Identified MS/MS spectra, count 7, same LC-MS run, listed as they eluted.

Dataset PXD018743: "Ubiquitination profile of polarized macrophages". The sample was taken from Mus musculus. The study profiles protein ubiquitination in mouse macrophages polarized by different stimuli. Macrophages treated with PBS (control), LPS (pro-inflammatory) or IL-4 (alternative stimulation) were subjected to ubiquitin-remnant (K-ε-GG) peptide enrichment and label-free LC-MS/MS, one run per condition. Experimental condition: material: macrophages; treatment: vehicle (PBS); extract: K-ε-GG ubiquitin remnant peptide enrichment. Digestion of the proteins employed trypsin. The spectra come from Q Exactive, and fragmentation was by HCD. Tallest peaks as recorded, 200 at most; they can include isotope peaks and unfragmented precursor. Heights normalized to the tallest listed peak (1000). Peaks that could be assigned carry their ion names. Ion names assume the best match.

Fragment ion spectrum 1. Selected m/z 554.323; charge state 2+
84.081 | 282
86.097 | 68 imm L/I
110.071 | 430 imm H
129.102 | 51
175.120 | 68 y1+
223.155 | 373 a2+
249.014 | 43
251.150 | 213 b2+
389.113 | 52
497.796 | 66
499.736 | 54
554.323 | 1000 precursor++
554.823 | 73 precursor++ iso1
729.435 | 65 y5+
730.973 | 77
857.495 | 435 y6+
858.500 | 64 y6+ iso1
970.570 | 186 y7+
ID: HIQQK(gg)LAR
ID confidence: very high
Molecular formula: C47H82N18O13 | Intensity explained: 83% | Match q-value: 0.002

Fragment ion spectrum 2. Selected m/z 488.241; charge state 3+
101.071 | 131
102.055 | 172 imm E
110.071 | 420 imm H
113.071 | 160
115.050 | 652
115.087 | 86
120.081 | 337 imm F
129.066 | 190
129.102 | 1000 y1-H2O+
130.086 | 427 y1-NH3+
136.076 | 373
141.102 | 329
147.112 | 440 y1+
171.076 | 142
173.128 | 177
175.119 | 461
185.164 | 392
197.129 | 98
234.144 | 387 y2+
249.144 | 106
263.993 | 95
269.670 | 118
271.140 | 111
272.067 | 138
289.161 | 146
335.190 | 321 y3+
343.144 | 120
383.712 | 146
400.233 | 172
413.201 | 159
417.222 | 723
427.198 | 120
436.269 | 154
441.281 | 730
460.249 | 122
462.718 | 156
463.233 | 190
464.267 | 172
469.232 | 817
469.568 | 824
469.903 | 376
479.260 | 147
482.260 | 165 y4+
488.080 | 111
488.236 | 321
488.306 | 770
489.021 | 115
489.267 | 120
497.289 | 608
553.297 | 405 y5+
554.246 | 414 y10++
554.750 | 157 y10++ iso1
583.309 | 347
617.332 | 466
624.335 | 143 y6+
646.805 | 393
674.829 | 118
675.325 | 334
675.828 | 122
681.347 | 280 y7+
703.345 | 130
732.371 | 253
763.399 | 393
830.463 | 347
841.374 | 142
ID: LK(gg)HEC(cam)GAAFTSK
ID confidence: very high
Molecular formula: C62H99N19O20S | Intensity explained: 26% | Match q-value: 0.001

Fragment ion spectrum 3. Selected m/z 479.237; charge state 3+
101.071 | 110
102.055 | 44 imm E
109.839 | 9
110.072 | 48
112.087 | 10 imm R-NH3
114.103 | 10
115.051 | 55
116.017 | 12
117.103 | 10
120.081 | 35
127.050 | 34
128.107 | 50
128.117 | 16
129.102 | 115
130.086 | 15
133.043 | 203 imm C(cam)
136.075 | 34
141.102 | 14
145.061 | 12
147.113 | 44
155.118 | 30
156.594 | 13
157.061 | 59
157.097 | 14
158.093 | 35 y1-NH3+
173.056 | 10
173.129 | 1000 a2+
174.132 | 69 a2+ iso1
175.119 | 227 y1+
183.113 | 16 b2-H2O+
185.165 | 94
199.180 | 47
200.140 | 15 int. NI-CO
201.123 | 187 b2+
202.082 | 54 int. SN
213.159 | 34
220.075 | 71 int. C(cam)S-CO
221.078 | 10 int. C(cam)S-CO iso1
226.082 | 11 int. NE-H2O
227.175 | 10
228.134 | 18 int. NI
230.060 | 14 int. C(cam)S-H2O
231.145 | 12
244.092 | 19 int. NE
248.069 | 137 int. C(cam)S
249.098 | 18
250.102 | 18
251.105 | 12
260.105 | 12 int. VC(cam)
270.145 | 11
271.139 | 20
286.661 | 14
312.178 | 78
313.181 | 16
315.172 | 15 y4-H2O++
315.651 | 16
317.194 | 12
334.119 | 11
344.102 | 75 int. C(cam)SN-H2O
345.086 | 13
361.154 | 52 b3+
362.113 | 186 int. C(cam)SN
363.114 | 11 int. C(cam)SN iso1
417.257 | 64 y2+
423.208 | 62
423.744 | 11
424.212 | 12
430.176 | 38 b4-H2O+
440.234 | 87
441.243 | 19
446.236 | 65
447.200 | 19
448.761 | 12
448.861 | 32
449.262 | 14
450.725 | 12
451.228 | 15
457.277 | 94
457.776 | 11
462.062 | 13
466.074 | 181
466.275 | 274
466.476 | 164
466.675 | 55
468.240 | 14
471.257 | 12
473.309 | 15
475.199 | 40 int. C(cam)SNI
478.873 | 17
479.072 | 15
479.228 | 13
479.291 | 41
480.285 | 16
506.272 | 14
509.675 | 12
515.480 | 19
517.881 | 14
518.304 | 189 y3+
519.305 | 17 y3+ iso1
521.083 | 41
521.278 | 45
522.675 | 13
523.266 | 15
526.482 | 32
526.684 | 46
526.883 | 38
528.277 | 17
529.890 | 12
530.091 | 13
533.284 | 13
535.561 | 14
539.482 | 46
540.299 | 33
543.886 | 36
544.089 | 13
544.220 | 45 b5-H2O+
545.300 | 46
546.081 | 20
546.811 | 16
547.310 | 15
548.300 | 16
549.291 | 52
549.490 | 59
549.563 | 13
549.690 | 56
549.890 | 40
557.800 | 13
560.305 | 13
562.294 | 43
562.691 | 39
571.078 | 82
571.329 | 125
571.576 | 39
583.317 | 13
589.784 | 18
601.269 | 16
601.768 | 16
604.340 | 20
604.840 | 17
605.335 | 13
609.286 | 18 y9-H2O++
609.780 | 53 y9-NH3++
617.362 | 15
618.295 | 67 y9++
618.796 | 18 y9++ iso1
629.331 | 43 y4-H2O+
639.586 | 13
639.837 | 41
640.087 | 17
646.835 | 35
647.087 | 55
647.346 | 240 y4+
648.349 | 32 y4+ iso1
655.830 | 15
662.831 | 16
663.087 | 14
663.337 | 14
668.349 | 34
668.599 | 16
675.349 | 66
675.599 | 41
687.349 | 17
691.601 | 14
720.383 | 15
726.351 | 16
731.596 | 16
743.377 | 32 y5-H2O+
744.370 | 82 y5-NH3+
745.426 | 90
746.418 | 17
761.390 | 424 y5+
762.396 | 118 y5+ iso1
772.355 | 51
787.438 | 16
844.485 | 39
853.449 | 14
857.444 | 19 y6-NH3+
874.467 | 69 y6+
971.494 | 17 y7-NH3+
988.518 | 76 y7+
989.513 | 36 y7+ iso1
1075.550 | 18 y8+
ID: TVC(cam)SNINETK(gg)R
ID confidence: very high
Molecular formula: C56H98N20O22S | Intensity explained: 49% | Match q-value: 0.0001

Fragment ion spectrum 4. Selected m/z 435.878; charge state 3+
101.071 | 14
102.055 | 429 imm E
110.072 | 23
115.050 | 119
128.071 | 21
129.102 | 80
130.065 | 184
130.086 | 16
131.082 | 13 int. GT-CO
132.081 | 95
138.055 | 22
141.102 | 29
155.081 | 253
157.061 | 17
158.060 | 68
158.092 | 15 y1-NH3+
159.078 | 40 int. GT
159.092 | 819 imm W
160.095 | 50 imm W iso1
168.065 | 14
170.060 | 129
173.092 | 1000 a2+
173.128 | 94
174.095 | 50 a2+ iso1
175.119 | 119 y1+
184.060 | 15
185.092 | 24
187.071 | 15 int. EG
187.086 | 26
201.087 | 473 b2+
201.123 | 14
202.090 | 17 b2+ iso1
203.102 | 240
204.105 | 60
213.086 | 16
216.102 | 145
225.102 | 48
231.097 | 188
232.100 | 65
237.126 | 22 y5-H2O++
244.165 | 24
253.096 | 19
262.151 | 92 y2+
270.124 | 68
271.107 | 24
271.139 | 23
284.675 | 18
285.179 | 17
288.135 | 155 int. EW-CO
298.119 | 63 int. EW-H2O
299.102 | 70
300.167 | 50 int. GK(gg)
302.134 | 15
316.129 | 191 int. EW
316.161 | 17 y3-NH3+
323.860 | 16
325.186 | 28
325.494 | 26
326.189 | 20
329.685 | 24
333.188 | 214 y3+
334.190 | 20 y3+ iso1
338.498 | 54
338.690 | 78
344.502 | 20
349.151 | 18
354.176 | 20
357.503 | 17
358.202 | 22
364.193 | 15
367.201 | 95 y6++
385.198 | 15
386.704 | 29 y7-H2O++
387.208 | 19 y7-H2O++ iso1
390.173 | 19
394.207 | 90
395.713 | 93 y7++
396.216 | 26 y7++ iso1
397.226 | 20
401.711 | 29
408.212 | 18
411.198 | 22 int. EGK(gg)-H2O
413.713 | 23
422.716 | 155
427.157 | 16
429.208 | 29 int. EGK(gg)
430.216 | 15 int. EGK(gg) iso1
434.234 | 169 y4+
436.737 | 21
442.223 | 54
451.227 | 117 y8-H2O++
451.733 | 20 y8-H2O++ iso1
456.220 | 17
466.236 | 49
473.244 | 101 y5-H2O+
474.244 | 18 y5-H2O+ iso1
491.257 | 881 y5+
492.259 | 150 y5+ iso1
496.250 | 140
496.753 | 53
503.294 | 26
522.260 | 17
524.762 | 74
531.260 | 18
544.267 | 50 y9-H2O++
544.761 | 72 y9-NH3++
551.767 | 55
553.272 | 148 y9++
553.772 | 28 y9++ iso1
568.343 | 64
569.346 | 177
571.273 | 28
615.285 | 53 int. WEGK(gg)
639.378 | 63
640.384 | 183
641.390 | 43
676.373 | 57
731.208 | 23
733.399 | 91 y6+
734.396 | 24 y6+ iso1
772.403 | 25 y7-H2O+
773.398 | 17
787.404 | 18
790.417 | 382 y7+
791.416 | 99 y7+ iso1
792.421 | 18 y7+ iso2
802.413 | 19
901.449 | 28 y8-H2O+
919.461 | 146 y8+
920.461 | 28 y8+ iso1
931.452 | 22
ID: AEWEGK(gg)GTASR
ID confidence: very high
Molecular formula: C54H84N18O20 | Intensity explained: 62% | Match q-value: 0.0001

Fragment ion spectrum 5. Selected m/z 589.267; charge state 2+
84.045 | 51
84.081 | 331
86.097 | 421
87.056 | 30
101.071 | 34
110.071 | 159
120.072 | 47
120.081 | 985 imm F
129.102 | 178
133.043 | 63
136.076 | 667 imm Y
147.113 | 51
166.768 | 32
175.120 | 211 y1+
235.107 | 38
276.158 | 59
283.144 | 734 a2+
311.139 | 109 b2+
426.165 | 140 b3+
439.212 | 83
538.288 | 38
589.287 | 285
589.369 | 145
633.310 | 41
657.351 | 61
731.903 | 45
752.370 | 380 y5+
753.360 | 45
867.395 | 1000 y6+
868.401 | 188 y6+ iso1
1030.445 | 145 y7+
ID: FYDYGK(gg)DR
ID confidence: very high
Molecular formula: C53H72N14O17 | Intensity explained: 67% | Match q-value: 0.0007

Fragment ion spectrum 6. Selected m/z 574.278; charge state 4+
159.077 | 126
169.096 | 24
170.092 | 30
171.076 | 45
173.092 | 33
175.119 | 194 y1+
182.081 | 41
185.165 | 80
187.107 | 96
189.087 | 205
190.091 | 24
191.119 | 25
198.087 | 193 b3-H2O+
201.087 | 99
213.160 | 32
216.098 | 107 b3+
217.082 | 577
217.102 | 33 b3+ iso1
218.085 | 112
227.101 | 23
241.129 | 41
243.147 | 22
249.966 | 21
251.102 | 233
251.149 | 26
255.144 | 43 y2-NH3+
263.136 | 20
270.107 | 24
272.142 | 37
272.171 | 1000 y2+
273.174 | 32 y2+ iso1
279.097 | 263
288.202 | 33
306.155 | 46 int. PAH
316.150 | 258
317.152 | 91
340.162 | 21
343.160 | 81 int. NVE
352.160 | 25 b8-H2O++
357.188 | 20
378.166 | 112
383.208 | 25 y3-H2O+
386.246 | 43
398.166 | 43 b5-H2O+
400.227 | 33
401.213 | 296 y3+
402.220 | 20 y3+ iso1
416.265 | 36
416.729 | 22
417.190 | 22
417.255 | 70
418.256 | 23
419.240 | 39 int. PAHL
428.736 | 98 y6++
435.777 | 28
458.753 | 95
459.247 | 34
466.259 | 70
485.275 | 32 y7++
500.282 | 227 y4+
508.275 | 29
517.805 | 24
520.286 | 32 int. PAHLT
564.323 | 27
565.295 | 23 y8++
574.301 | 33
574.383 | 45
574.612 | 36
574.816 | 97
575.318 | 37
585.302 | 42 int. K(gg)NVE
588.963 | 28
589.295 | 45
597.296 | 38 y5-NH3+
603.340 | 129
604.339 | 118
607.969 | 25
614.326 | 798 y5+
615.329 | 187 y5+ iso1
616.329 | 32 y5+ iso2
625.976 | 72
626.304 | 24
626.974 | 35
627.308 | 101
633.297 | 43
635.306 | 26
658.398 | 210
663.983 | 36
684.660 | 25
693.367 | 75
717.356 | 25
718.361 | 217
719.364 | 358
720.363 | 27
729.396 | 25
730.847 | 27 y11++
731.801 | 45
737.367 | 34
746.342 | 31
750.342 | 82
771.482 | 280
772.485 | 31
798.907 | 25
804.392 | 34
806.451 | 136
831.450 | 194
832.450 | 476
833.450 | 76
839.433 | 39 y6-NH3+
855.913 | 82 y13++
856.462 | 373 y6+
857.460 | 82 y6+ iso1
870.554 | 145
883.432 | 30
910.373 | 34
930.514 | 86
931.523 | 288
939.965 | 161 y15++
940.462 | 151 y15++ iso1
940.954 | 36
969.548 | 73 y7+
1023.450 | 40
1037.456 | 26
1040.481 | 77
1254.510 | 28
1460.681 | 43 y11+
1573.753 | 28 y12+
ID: AGSAEPAHLTDDC(cam)LK(gg)NVEPR
ID confidence: very high
Molecular formula: C94H152N30O35S | Intensity explained: 39% | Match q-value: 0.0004

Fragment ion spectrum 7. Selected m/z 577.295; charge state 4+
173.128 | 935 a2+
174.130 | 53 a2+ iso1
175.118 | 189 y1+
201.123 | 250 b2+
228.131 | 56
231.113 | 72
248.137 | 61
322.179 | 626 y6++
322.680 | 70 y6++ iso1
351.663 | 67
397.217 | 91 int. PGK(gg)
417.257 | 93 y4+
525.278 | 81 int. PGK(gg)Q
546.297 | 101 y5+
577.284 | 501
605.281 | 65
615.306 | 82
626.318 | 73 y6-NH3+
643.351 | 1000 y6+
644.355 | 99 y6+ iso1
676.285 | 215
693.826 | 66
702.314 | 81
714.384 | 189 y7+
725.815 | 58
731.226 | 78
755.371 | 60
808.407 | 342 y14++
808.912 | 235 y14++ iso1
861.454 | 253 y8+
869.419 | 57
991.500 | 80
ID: SLQFTNPGK(gg)QTEFAPEGGKR
ID confidence: high
Molecular formula: C100H156N30O33 | Intensity explained: 75% | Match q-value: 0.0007